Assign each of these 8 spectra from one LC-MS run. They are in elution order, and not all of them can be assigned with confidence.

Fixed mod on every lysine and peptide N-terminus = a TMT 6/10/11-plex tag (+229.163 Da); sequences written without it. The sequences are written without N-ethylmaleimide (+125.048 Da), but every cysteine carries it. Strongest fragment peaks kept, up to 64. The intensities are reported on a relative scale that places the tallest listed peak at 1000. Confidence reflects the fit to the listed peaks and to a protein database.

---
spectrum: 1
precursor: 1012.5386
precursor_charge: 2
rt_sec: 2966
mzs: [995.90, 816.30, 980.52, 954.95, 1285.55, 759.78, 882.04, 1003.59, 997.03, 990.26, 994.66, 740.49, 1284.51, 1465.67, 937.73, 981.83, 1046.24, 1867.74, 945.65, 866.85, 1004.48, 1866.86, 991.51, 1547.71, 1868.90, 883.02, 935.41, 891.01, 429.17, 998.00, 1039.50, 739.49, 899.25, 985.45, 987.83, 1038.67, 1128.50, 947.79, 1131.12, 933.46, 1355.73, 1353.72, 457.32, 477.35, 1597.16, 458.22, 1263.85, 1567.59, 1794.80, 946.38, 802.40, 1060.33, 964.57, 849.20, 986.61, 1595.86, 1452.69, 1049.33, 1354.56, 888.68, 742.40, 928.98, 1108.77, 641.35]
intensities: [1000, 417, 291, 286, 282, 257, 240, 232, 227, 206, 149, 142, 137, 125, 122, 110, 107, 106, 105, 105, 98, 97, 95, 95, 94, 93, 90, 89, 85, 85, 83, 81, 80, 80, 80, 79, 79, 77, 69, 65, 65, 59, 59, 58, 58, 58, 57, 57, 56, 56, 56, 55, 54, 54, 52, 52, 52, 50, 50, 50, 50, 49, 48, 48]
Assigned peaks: 477.35 = y2 +TK | 739.49 = y4 +VY | 1038.67 = y7 +PSD | 1353.72 = y9 +CS | 429.17 = b3 +AGA | 985.45 = b7 | 1284.51 = b10 +PSD | 1355.73 = a11 | 986.61 = b7 iso1 | 1354.56 = y9 iso1
Sequence: AGALQCSPSDVYTK with an M+1 precursor
How sure: 0.55
Not ruled out: something else 0.45

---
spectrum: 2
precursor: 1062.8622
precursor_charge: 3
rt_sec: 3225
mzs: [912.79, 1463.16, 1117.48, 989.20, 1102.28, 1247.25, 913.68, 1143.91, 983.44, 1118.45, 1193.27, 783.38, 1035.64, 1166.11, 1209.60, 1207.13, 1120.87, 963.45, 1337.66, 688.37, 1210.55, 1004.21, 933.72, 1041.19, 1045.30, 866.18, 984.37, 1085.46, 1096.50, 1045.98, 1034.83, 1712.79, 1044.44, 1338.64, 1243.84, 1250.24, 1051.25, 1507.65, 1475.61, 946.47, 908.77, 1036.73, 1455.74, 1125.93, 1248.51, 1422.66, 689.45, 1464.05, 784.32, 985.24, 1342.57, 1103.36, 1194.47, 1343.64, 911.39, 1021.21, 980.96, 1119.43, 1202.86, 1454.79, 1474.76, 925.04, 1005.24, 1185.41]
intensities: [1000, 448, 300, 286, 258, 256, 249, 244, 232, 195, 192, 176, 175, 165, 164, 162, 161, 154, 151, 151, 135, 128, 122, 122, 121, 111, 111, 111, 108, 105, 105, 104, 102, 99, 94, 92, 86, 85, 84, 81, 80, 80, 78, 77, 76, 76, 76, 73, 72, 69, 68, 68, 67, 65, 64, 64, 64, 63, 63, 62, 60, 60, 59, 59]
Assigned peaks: 783.38 = y7 | 983.44 = y9 +TV | 1096.50 = y10 +I | 1209.60 = y11 +L | 1337.66 = y12 +Q | 1474.76 = y13 +H | 1035.64 = y18++ | 1250.24 = y22++ | 1422.66 = y25++ +TED | 688.37 = b4 | 946.47 = b6 +EE | 1117.48 = b8 +GN | 1342.57 = b10 +PQ | 1455.74 = b11 +L | 1712.79 = b13 +QQ[Deamidated] | 1045.98 = b16++ +HQL | 1202.86 = b19++ +ITV | 1463.16 = b24++ | 689.45 = b4 iso1 | 784.32 = y7 iso1 | 984.37 = y9 iso1 | 1118.45 = b8 iso1 | 1210.55 = y11 iso1 | 1338.64 = y12 iso1 | 1343.64 = b10 iso1
Sequence: LTEDEEGNPQLQQ[Deamidated]HQLITVTMSSDSR
How sure: 0.35
Not ruled out: LTEDEEGNPQLQ[Deamidated]QHQLITVTMSSDSR 0.30; LTEDEEGNPQLQQHQLITVTMSSDSR with an M+1 precursor 0.10; LTEDEEGNPQLQQHQ[Deamidated]LITVTMSSDSR 0.10; something else 0.15
Taxon: Mus musculus

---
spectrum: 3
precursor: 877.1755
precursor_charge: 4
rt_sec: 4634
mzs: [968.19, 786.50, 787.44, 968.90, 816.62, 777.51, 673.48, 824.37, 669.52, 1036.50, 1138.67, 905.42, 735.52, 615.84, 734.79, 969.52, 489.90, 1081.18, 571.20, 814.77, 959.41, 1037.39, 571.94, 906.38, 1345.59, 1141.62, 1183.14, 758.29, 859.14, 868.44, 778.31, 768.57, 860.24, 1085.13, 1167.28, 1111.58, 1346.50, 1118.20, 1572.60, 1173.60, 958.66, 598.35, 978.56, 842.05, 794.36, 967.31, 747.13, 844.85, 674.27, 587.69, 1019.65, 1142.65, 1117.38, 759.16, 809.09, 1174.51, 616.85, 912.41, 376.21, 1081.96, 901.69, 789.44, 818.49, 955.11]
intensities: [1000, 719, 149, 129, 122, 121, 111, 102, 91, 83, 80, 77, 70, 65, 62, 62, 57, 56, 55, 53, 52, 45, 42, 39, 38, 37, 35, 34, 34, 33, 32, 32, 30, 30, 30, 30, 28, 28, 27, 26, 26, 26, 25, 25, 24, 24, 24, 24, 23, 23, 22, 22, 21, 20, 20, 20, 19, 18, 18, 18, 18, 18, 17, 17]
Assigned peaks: 758.29 = y5 | 905.42 = y6 +F | 1036.50 = y7 +M | 1173.60 = y8 +H | 615.84 = y9++ +G | 1345.59 = y10 +N[Deamidated] | 673.48 = y10++ | 786.50 = y12++ +PE | 1085.13 = y17++ | 1183.14 = y19++ +PV | 978.56 = b4 | 489.90 = b4++ | 1141.62 = b5 +Y | 669.52 = b7++ +PV | 816.62 = b9++ +MY | 968.19 = b12++ +STD | 1081.18 = b14++ +PE | 1138.67 = b15++ +N[Deamidated] | 1167.28 = b16++ +G | 824.37 = b17+++ +H | 777.51 = y12-H2O++ | 759.16 = y5 iso1 | 906.38 = y6 iso1 | 1037.39 = y7 iso1 | 1142.65 = b5 iso1 | 1174.51 = y8 iso1 | 1346.50 = y10 iso1
Sequence: YKVEYPVMYSTDPEN[Deamidated]GHMFNCIQR
How sure: 0.95
Not ruled out: none
Mods: deamidation on N15
Taxon: Mus musculus
Order taken from the database: Y1-E4, P6-V7, M8-Y9, S10-D12, P13-E14, N20-R24

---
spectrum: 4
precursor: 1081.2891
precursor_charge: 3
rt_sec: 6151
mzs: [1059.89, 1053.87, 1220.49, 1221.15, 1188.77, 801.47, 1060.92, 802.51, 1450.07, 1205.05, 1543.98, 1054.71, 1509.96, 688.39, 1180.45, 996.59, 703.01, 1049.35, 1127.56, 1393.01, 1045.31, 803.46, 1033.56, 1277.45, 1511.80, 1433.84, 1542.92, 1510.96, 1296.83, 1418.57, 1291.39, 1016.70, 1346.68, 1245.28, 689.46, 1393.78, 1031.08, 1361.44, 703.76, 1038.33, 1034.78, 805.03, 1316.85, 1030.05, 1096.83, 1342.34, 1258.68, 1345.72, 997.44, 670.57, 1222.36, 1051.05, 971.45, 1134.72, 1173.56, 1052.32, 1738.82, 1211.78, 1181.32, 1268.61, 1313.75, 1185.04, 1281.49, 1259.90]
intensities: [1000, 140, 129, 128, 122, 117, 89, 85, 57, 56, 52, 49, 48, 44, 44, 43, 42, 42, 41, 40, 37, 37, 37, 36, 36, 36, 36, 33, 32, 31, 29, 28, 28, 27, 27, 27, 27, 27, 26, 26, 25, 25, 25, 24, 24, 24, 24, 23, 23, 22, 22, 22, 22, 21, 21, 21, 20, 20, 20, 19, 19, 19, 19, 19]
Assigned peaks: 1016.70 = y5 | 1346.68 = y9 | 1509.96 = y10 +Y | 1220.49 = y19++ | 1277.45 = y20++ +L | 688.39 = b4 | 801.47 = b5 +L | 1510.96 = y10 iso1
Sequence: IITMLPSSM[Oxidation]NAVEVYSGAN[Deamidated]GILKK with an M+1 precursor
How sure: 0.80
Not ruled out: something else 0.20

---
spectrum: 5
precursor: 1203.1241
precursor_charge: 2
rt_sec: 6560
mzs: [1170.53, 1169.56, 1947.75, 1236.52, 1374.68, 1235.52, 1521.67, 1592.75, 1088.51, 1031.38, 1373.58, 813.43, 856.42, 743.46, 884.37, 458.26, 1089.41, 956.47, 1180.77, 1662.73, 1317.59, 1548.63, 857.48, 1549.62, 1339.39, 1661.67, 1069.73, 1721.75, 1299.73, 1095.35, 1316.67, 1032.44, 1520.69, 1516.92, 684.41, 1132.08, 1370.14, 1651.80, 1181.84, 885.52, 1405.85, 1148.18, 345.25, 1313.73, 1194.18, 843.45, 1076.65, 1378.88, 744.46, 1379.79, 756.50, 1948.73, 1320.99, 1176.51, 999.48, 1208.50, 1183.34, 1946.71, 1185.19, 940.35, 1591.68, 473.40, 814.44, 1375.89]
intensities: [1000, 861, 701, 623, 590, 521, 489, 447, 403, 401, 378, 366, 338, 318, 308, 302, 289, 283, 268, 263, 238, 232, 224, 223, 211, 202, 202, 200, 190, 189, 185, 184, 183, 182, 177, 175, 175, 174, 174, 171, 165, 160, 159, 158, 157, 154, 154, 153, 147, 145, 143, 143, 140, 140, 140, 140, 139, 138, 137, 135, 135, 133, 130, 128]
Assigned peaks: 743.46 = y6 | 856.42 = y7 +L | 1169.56 = y10 +PSE | 1316.67 = y11 +F | 1373.58 = y12 +G | 1520.69 = y13 +F | 1591.68 = y14 +A | 345.25 = b1 +D | 458.26 = b2 +L | 684.41 = b4 +PE | 813.43 = b5 +E | 884.37 = b6 +A | 1031.38 = b7 +F | 1088.51 = b8 +G | 1235.52 = b9 +F | 1548.63 = b12 +PSE | 1661.67 = b13 +L | 744.46 = y6 iso1 | 814.44 = b5 iso1 | 857.48 = y7 iso1 | 885.52 = b6 iso1 | 1032.44 = b7 iso1 | 1089.41 = b8 iso1 | 1549.62 = b12 iso1
Sequence: DLPEEAFGFPSELPLETQR with an M+1 precursor
How sure: 0.95
Not ruled out: none
Mods: only the fixed ones
Taxon: Mus musculus
Order taken from the database: P3-E4, P10-E12, P14-R19

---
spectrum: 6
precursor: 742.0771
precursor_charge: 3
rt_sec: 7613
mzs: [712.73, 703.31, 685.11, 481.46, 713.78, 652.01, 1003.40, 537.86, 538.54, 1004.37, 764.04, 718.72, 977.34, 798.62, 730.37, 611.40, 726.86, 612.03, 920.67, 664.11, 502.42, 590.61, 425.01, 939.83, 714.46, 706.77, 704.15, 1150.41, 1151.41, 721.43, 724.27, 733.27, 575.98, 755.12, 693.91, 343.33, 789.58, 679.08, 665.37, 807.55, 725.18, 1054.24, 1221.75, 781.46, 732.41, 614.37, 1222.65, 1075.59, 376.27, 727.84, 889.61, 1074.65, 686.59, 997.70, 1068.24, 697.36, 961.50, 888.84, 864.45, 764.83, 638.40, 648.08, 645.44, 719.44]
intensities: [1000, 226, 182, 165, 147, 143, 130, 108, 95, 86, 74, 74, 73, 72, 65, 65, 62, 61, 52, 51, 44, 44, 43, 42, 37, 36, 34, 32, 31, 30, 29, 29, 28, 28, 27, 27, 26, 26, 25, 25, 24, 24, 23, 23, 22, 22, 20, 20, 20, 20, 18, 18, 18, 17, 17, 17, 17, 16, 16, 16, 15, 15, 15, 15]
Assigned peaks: 1003.40 = y9 | 1150.41 = y10 +F | 575.98 = y10++ | 343.33 = b1 +L | 481.46 = b7++ | 537.86 = b8++ +L | 1221.75 = b9 +F | 611.40 = b9++ | 1004.37 = y9 iso1 | 1222.65 = b9 iso1
Sequence: LPPTPLLLFPEEEATN[Deamidated]GR
How sure: 0.70
Not ruled out: something else 0.30

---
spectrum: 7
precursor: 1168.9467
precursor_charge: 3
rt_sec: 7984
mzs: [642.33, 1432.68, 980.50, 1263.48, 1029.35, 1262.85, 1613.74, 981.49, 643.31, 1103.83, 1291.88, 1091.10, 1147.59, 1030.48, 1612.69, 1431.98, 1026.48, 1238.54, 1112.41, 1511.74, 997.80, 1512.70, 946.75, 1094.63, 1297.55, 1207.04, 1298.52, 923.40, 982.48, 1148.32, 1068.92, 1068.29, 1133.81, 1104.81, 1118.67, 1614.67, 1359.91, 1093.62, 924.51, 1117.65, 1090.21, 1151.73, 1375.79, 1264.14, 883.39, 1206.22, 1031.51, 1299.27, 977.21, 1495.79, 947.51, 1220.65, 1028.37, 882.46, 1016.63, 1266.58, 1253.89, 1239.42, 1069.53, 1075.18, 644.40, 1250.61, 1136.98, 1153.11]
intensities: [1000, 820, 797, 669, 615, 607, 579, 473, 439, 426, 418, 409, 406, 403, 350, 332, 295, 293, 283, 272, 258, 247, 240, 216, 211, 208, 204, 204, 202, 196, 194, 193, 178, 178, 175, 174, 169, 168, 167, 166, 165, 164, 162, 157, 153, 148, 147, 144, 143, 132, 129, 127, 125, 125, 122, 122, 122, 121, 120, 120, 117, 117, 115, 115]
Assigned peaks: 642.33 = y5 | 923.40 = y8 +PAI | 980.50 = y9 +G | 1093.62 = y10 +I | 1297.55 = y12 +GF | 946.75 = y18++ | 1238.54 = y24++ | 882.46 = b5 | 1029.35 = b6 +F | 1511.74 = b11 | 1612.69 = b12 +T | 1068.92 = b17++ | 1103.83 = b18++ +A | 1206.22 = b20++ +GF | 1262.85 = b21++ +I | 1431.98 = b25++ | 643.31 = y5 iso1 | 981.49 = y9 iso1 | 1030.48 = b6 iso1 | 1298.52 = y12 iso1 | 1512.70 = b11 iso1
Sequence: FPNYMFPSQGITPQGQIAGFIGPAIPQNQR with an M+1 precursor
How sure: 0.65
Not ruled out: FPN[Deamidated]YMFPSQGITPQGQIAGFIGPAIPQNQR 0.10; something else 0.25
The extra dalton could be deamidation or an isotope peak.

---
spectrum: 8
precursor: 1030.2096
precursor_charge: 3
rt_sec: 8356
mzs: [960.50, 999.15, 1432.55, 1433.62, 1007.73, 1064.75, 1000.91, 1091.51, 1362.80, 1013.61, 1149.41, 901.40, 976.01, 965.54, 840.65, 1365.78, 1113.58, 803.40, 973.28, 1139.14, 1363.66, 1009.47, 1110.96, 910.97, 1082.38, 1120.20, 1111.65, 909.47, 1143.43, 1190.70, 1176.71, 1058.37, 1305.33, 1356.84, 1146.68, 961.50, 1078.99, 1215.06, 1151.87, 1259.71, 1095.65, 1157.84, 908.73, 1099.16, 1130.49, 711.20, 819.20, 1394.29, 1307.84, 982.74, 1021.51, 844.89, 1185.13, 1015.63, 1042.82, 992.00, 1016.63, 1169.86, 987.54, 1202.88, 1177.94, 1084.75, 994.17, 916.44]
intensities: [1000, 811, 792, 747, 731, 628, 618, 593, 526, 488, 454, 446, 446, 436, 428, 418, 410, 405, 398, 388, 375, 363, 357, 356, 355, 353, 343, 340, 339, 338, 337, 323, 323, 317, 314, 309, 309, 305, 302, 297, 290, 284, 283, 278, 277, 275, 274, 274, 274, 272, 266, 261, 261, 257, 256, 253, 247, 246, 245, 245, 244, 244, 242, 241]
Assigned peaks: 960.50 = y7 | 1120.20 = y19++ | 1091.51 = b6 | 1432.55 = b9 +PML | 1064.75 = b16++ | 1356.84 = b22++ | 999.15 = y17++ or b15-H2O++ | 961.50 = y7 iso1 | 1433.62 = b9 iso1
Sequence: VYCENQPMLPIGLSDIPGEAMVK with an M+1 precursor
How sure: 0.45
Not ruled out: DRAPFVFTSDMAYVINGGDKPSSR 0.05; something else 0.50
More than one peptide fits the precursor and some of the fragments.

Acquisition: Sample origin: Mus musculus. The study developed a mass spectrometric method to detect selenium incorporated into proteins in place of sulfur, focusing on thermogenic adipose tissue in mice. It examined facultative selenocysteine incorporation at cysteine sites such as UCP1 C253 and the effect of dietary selenium supplementation. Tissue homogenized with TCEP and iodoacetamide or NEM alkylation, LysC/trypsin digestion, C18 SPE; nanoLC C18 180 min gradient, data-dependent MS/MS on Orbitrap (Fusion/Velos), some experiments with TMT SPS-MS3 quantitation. The sample was digested using trypsin. Mass spectrometer: LTQ Orbitrap Velos. Fragmentation method: CID. MS2 resolution: low (0.5 m/z tolerance).